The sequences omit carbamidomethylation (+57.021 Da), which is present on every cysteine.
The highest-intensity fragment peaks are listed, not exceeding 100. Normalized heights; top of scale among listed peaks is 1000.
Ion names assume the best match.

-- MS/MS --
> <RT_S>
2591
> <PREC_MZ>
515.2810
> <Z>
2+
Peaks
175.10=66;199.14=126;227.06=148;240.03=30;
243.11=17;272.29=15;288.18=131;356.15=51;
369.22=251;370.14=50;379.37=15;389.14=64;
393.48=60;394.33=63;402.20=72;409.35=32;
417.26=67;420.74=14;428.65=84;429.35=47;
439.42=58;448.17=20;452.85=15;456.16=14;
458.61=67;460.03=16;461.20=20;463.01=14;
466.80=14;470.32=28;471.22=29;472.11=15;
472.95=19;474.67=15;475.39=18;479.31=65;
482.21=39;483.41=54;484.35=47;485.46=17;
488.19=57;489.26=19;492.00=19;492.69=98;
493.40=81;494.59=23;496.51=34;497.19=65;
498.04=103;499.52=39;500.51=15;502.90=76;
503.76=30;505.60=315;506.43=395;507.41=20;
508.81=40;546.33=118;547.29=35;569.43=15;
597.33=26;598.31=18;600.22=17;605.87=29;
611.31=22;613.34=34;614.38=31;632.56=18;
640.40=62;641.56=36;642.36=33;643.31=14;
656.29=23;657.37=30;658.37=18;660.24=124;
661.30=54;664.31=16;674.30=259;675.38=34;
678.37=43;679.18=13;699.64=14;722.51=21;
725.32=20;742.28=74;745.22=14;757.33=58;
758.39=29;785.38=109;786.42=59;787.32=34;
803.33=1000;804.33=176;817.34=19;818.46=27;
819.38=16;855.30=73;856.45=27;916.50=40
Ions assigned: 175.10 (y1 +R) | 288.18 (y2 +I) | 417.26 (y3 +E) | 546.33 (y4 +E) | 674.30 (y5 +Q) | 803.33 (y6 +E) | 916.50 (y7 +L) | 227.06 (b2 +LL) | 356.15 (b3 +E) | 613.34 (b5 +QE) | 742.28 (b6 +E) | 656.29 (y5-H2O) | 785.38 (y6-H2O) | 725.32 (b6-NH3) | 199.14 (a2) | 506.43 (precursor-H2O^2) | 547.29 (y4+i) | 675.38 (y5+i) | 804.33 (y6+i)
Best match: LLEQEEIR (confident, 99%)
Modifications: none
Formula: C44H76N12O16
Precursor neutral mass: 1028.547 Da
Order not fixed by the main ion series: none

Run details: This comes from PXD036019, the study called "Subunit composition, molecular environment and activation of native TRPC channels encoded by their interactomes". The study's record names Mus musculus and Rattus norvegicus. Experimental condition: material: brain plasma membrane-enriched fraction; extract: solubilised in ComplexioLyte CL-91. The proteins underwent trypsin digestion. Fragment ions were generated by CID. Fragment masses are of low resolution, good to about 0.5 m/z.